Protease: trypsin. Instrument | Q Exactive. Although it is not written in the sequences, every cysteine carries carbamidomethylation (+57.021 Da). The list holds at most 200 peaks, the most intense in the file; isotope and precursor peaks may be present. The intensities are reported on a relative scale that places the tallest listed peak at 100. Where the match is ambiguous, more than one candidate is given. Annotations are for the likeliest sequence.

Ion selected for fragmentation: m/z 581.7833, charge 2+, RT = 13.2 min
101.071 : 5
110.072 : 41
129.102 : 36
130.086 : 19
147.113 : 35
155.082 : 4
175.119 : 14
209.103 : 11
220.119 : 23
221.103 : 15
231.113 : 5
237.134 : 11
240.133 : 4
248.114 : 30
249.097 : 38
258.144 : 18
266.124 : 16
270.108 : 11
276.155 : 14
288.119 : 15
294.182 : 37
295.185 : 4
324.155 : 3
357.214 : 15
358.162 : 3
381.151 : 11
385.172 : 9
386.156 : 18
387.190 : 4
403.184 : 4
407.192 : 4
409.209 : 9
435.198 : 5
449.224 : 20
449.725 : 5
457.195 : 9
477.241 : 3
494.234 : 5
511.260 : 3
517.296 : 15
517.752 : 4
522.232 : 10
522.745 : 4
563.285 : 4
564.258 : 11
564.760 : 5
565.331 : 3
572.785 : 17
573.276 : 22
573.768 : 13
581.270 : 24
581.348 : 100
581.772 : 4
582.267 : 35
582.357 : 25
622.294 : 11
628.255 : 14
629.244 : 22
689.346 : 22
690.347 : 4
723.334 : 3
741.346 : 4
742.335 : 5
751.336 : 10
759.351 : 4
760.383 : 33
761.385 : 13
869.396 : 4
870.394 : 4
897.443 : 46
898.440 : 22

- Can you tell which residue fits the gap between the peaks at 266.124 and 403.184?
  Subtraction gives 137.060, which matches the residue mass of histidine (H) (137.059).

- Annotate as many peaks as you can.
  m/z 147.11: y1
m/z 276.16: y2
m/z 517.30: y4
m/z 689.35: y6
m/z 760.38: y7
m/z 897.44: y8
m/z 449.22: y8^2+
m/z 517.75: y9^2+
m/z 266.12: b2
m/z 403.18: b3
m/z 759.35: b7
m/z 129.10: y1-18
m/z 130.09: y1-17
m/z 258.14: y2-18
m/z 387.19: y3-17
m/z 248.11: b2-18
m/z 249.10: b2-17
m/z 385.17: b3-18
m/z 386.16: b3-17
m/z 457.20: b4-17
m/z 628.26: b6-18
m/z 629.24: b6-17
m/z 741.35: b7-18
m/z 869.40: b8-18
m/z 101.07: a1
m/z 209.10: int HA
m/z 381.15: int HAGD
m/z 110.07: Imm-H
m/z 449.73: y8^2+ M+1
m/z 690.35: y6 M+1
m/z 761.39: y7 M+1
m/z 870.39: b8-18 M+1
m/z 898.44: y8 M+1

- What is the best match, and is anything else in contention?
  QHHAGDLQEK
P(correct): 99%

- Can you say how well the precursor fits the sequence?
  Theoretical m/z = 581.7836, thus error = -0.5 ppm.